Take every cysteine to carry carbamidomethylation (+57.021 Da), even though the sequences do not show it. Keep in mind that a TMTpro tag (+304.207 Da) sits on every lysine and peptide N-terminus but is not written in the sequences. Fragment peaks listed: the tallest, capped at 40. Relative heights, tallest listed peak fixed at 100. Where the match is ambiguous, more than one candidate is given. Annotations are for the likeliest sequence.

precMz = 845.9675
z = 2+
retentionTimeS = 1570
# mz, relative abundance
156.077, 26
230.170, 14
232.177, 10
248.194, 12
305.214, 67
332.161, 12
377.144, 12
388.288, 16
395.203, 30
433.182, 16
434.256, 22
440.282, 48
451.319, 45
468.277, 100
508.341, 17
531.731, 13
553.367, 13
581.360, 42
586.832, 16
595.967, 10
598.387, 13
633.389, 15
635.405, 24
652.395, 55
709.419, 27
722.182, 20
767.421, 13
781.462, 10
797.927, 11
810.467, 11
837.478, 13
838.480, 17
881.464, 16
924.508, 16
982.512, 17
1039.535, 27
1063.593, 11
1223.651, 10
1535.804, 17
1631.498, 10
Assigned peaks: 451.319: y1 +K, 508.341: y2 +G, 652.395: y4 +GS, 767.421: y5 +D, 881.464: y6 +N, 982.512: y7 +T, 1223.651: y9 +LQ, 468.277: b1 +Y, 581.360: b2 +L, 709.419: b3 +Q, 810.467: b4 +T, 924.508: b5 +N, 1039.535: b6 +D, 440.282: a1, 553.367: a2, 305.214: cleaved tag
Best candidate: YLQTNDGSGK (confident)
PTMs: only the fixed ones | Molecular formula: C61[13C]14H121N15[15N]4O24 | Calculated monoisotopic mass: 1689.9183 Da | Precursor error: +1.3 ppm | Share of listed intensity explained: 59% | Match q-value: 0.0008 | From protein: Echinoderm microtubule-associated protein-like 5 (Eml5, Q6ED65) | Protein positions: 465-474 | Protein's organism: Rattus norvegicus | Measured neutral mass: 1689.920 Da | Residues the ladder does not order: G7-S8

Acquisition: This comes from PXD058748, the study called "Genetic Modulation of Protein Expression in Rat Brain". Organism: Rattus norvegicus. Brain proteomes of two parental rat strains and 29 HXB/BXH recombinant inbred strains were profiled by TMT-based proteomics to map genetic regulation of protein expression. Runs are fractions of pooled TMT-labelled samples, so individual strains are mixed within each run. The sample: material: whole brain. Cleaved with trypsin. These are HCD spectra acquired on Orbitrap Fusion.